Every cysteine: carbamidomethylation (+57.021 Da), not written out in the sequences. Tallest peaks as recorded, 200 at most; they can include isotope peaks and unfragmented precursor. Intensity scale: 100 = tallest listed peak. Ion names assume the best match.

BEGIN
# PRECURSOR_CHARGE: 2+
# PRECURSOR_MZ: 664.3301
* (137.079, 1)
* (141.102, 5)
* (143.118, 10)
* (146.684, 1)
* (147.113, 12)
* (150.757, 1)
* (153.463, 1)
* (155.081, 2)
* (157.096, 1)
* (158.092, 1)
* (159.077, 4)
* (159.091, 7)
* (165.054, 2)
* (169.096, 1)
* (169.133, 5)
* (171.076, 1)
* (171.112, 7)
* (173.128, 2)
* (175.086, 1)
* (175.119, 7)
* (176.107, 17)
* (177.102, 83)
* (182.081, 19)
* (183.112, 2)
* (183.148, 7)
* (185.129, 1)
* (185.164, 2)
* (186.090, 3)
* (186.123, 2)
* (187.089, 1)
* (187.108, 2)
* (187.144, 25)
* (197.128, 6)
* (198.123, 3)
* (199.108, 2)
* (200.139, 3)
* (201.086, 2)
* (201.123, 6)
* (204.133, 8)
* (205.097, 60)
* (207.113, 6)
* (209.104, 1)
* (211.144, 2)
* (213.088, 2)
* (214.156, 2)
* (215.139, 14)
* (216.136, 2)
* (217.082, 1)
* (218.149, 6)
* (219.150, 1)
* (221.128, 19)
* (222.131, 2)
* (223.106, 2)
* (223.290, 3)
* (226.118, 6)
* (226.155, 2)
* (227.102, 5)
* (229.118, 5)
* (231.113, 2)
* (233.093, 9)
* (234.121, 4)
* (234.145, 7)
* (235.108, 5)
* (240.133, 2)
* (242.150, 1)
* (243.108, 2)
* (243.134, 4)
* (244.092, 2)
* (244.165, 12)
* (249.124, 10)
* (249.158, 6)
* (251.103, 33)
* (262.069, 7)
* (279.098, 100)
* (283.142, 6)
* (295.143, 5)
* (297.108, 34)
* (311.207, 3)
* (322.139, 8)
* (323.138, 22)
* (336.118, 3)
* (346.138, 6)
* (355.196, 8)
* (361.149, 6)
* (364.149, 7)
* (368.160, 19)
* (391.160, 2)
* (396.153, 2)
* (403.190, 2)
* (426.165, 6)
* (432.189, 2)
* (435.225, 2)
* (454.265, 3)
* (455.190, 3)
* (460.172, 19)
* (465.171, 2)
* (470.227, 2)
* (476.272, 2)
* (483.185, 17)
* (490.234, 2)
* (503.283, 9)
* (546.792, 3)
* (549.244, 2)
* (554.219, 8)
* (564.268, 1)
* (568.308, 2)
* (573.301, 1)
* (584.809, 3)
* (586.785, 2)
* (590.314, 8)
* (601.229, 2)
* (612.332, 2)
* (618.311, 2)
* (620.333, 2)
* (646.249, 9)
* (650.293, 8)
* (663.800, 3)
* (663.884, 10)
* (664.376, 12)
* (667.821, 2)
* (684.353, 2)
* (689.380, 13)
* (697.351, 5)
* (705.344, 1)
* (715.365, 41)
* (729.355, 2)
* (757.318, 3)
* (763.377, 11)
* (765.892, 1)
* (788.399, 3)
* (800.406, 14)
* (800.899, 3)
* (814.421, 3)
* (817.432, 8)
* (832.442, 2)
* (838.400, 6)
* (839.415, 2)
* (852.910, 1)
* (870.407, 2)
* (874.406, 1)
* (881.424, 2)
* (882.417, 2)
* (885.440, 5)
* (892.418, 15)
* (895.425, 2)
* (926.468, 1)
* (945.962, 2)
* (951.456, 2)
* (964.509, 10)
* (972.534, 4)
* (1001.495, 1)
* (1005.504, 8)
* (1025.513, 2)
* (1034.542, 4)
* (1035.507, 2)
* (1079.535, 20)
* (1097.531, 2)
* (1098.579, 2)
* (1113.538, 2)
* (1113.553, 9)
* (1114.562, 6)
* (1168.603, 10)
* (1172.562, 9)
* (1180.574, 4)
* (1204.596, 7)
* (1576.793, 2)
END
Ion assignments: 147.113: y1 +K, 234.145: y2 +S, 476.272: y4 +EI, 590.314: y5 +N, 689.380: y6 +V, 817.432: y7 +Q, 964.509: y8 +F, 1079.535: y9 +D, 1180.574: y10 +T, 249.124: b2 +FT, 364.149: b3 +D, 216.136: y2-H2O, 800.406: y7-NH3, 231.113: b2-H2O, 346.138: b3-H2O, 221.128: a2, 222.131: a2 isotope
Possible identities:
1) FTDFQVNEISK, 0.90
Formula: C60H90N14O20
Theoretical neutral mass: 1326.6456 Da
Precursor error: +0.0 ppm
Intensity explained: 12%
Cleavages seen: 9 of 10
Protein: TRUD domain-containing protein (BJF96_g8940, A0A2J8CZ62)
Position in protein: 41-51
Observed mass: 1326.646 Da
Residues whose order the peaks leave open: E8-I9

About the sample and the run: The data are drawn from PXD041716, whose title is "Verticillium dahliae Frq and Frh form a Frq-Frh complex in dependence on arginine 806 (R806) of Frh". Taxon: Verticillium dahliae JR2. Sample conditions: strain: JR2; material: mycelium; medium: simulated xylem medium; time: 2 days; extract: GFP pull-down eluate. Digestion enzyme: trypsin. The instrument was Q Exactive HF. Peaks come from MaxQuant's processed lists, in which most multiply charged fragments are given as 1+.